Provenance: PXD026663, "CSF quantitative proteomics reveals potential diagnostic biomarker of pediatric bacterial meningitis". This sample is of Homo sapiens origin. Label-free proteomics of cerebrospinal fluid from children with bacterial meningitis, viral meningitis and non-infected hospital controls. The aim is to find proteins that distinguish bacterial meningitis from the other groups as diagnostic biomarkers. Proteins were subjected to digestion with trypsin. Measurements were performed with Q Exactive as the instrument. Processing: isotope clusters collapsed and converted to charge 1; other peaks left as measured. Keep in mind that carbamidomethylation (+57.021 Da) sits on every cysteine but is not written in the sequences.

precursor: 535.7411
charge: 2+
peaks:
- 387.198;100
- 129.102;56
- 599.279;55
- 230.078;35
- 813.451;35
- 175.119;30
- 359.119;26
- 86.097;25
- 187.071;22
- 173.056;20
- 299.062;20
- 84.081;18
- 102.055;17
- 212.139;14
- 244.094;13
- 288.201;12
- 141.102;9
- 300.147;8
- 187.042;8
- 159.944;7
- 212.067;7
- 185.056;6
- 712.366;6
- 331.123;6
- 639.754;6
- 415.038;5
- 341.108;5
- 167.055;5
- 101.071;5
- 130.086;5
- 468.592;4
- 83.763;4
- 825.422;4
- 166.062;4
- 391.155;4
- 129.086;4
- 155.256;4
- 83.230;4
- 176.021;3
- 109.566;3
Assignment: DGGELPDPDR
Est. probability: 0.99
Modified residues: none
Chemical formula: C43H67N13O19
Calculated mass: 1069.4676 Da
Precursor mass error: +0.0 ppm
Share of listed intensity explained: 60%
Backbone bonds with an ion: 6 of 9
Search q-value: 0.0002
Protein match: Cell adhesion molecule 2 (CADM2, Q8N3J6)
Residues: 264-273
Species: Homo sapiens
Fragment annotation:
175.119,y1
387.198,y3
599.279,y5
300.147,y5²⁺
712.366,y6
173.056,b2
230.078,b3
359.119,b4
212.067,b3-H2O
341.108,b4-H2O
331.123,a4
187.071,int. GE
244.094,int. GGE
86.097,immonium L/I
102.055,immonium E